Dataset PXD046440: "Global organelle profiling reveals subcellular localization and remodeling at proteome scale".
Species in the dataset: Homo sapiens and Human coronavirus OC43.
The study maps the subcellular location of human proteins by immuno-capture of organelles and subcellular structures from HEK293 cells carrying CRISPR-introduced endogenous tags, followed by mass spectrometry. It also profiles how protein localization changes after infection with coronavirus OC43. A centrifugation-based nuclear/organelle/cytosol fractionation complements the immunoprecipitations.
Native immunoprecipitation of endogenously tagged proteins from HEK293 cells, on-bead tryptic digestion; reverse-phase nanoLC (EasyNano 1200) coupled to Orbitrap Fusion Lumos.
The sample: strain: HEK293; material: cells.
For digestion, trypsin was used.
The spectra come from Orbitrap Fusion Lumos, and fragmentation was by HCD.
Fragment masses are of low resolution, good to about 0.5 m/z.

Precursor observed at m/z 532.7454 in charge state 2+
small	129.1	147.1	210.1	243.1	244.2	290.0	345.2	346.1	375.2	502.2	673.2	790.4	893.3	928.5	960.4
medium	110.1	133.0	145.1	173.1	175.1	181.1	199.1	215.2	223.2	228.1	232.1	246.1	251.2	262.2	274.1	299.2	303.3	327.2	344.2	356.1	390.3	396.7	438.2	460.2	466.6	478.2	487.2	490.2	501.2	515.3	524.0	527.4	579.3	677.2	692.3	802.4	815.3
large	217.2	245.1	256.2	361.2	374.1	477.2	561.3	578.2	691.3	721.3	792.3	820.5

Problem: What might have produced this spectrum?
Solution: DEELTSSQR, probability 99%

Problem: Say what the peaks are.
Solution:
ion	m/z
y(5)	578.2
b(2)	245.1
y(6)	691.3
y(7)	820.5
a(2)	217.2
b(3)	374.1
y(4)	477.2
prec-H2O++	524.0
y(6) iso1	692.3
y(5) iso1	579.3
y(3)	390.3
y(1)	175.1
y(7)-H2O	802.4
y(4) iso1	478.2
b(4)	487.2
b(3)-H2O	356.1
y(4)-NH3	460.2
y(2)	303.3
b(3) iso1	375.2